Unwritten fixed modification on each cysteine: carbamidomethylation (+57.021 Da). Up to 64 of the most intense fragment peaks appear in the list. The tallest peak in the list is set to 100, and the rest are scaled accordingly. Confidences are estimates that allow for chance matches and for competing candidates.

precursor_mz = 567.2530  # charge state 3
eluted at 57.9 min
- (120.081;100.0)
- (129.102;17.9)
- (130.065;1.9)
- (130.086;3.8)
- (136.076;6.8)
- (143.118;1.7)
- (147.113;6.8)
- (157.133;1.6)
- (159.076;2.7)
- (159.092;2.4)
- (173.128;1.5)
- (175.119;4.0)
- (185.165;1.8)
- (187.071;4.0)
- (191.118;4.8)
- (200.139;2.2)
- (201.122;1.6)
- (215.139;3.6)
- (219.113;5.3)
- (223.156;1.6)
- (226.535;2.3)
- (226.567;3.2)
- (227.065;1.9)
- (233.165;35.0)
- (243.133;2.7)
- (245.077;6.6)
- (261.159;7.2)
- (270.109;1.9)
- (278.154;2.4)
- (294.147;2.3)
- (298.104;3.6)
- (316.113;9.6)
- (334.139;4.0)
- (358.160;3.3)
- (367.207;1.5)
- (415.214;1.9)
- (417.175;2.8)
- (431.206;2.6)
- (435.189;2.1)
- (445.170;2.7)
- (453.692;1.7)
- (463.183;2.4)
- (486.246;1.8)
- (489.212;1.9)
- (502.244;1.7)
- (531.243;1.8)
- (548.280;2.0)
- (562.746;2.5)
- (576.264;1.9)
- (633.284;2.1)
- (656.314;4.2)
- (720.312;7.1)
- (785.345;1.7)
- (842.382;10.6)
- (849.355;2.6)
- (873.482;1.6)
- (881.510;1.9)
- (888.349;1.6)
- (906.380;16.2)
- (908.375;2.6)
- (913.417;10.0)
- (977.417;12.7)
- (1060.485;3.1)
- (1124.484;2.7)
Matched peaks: 147.113 is y1 +K | 294.147 is y2 +M[Oxidation] | 431.206 is y3 +H | 502.244 is y4 +A | 633.284 is y5 +M | 720.312 is y6 +S | 849.355 is y7 +E | 906.380 is y8 +G | 453.692 is y8^2+ | 977.417 is y9 +A | 489.212 is y9^2+ | 1124.484 is y10 +F | 562.746 is y10^2+ | 261.159 is b2 +FL | 576.264 is b5 +EDA | 129.102 is y1-18 | 130.086 is y1-17 | 367.207 is y3-64 | 656.314 is y6-64 | 842.382 is y8-64 | 913.417 is y9-64 | 1060.485 is y10-64 | 233.165 is a2 | 159.076 is internal-DA-28 | 187.071 is internal-DA | 191.118 is internal-AF-28 | 215.139 is internal-LE-28 | 219.113 is internal-AF | 227.065 is internal-ED-18 | 243.133 is internal-LE | 245.077 is internal-ED | 298.104 is internal-EDA-18 | 316.113 is internal-EDA | 334.139 is internal-DAF | 358.160 is internal-LED | 463.183 is internal-EDAF | 120.081 is immonium F
Putative peptide: FLEDAFAGESMAHM[Oxidation]K
Assignment confidence: medium
Lower-ranked matches: FLEDAFAGESM[Oxidation]AHMK (very low)
The doubt is over which residue is modified.
Taxon: Fervidobacterium pennivorans
Observed mass: 1698.737 Da

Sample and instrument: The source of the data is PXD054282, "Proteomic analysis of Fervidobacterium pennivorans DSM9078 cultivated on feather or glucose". Material from Fervidobacterium pennivorans DSM 9078 was analysed. Recorded for this sample: strain: DSM 9078; genome: CP003260. Digest: trypsin. Recorded on Orbitrap Exploris 480.